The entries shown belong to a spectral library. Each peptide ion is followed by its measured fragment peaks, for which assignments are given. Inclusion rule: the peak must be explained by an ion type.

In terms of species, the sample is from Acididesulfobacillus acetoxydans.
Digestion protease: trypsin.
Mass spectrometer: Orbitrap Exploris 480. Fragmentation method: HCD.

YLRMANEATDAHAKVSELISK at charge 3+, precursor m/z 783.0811
110.0719 581 (immonium H)
129.1030 687 (y1-H2O)
130.0866 358 (y1-NH3)
136.0758 213 (immonium Y)
147.1129 329 (y1)
209.1043 156 (internal AH)
234.1466 999 (y2)
347.2304 149 (y3)
460.3112 214 (y4)
556.3260 336 (y10++)
591.8533 554 (y11++)
687.3201 572 (b12++)
722.8295 320 (b13++)
777.0675 381 (parent-H2O+++)
777.4017 910 (parent-NH3+++)
786.8860 288 (b14++)
827.9199 243 (b15-NH3++)
903.5447 304 (y8)
944.4567 428 (b17++)
949.4632 221 (b8)
974.5822 557 (y9)
1000.9954 621 (b18++)
1027.5347 167 (y19-NH3++)
1057.5259 523 (b19++)
1165.5422 612 (b10)
1236.5879 590 (b11)
Confidence in the match: confident

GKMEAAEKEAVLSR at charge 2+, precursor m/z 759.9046
175.1197 271 (y1)
186.1243 396 (b2)
261.0914 86 (internal ME)
262.1520 122 (y2)
299.1540 205 (b3-H2O)
317.1647 132 (b3)
332.1289 122 (internal MEA)
375.2356 139 (y3)
403.1658 74 (internal MEAA)
428.1978 52 (b4-H2O)
446.2054 196 (b4)
474.3043 47 (y4)
499.2357 34 (b5-H2O)
501.7834 72 (y9++)
517.2446 289 (b5)
537.3024 100 (y10++)
545.3427 273 (y5)
588.2822 153 (b6)
601.8278 262 (y11++)
667.3458 999 (y12++)
674.3873 384 (y6)
699.3145 51 (b7-H2O)
717.3259 180 (b7)
731.3902 137 (y13++)
750.8974 410 (parent-H2O++)
802.4803 525 (y7)
845.4143 69 (b8)
931.5250 605 (y8)
1002.5663 825 (y9)
1045.4929 38 (b10)
1073.6029 747 (y10)
1144.5704 72 (b11)
1185.6234 48 (y11-NH3)
1202.6421 565 (y11)
1316.6603 59 (y12-NH3)
1333.6836 374 (y12)
1344.7007 105 (b13)
Confidence in the match: confident